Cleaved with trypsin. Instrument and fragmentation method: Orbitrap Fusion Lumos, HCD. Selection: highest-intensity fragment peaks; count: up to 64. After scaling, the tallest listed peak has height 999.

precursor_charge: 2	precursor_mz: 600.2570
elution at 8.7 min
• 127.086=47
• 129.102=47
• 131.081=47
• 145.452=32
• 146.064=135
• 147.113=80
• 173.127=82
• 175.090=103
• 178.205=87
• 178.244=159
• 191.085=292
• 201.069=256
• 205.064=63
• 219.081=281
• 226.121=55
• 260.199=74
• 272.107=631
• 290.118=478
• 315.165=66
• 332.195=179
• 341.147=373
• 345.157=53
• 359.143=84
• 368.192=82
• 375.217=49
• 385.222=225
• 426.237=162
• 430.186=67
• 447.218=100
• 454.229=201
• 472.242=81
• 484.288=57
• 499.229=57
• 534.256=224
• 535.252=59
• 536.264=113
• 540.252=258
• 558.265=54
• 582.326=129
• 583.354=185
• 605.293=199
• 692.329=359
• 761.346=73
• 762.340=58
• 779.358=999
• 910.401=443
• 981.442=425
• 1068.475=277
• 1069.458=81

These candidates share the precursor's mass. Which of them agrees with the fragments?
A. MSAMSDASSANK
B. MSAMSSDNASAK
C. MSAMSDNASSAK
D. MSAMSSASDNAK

Candidate D. Ion types: b and y; matched: 9 for A, 9 for B, 8 for C and 12 for D.

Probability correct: 99%
Annotated peaks: 129.102 y1-H2O, 147.113 y1, 191.085 a2, 201.069 b2-H2O, 219.081 b2, 272.107 b3-H2O, 290.118 b3, 315.165 y3-NH3, 332.195 y3, 430.186 y4-NH3, 447.218 y4, 534.256 y5, 605.293 y6, 692.329 y7, 761.346 y8-H2O, 762.340 y8-NH3, 779.358 y8, 910.401 y9, 981.442 y10, 1068.475 y11